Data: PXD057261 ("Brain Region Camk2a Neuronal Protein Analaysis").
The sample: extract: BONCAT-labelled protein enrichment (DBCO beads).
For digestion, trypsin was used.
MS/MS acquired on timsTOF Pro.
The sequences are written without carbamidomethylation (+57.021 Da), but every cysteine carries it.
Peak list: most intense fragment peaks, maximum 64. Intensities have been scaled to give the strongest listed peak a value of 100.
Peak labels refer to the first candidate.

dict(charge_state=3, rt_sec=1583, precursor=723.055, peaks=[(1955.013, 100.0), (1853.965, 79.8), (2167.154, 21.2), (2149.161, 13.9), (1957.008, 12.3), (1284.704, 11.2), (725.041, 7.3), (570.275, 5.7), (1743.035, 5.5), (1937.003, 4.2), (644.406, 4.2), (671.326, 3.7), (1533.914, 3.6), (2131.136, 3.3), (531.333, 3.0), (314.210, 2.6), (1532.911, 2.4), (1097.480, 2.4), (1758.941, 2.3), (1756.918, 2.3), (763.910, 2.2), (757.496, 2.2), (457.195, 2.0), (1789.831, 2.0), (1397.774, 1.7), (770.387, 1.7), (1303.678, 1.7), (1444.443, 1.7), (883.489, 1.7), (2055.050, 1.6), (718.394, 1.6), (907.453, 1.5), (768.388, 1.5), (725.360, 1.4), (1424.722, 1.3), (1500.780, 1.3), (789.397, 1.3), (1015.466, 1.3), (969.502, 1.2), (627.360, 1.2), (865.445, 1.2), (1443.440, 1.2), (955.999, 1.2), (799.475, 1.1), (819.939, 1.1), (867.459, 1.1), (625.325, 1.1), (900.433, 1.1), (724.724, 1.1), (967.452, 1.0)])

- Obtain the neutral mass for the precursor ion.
  The m/z less the proton mass (1.00728), all multiplied by 3, is 2166.143 Da.

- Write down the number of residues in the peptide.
  18 residues long.

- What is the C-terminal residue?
  Arginine (R)

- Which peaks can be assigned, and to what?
  - 314.21: b3
- 457.20: internal PTEE
- 531.33: y4
- 570.28: internal PTEEL
- 644.41: y5
- 757.50: y6
- 763.91: y12++
- 770.39: b7
- 883.49: b8
- 969.50: y16-NH3++
- 1284.70: y10
- 1397.77: y11
- 1756.92: y14
- 1853.97: y15
- 1937.00: y16-H2O
- 1955.01: y16

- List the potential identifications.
  LVTPTEELPEWDIIEVKR
Reliability: secure

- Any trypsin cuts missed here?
  The peptide has 1, after K17.

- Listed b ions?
  b3, b7 and b8.

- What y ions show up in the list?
  y4, y5, y6, y10, y11, y12, y14, y15 and y16.

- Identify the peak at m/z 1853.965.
  The signal at m/z 1853.965 corresponds to y15, namely the last 15 residues (PTEELPEWDIIEVKR), charge 1+.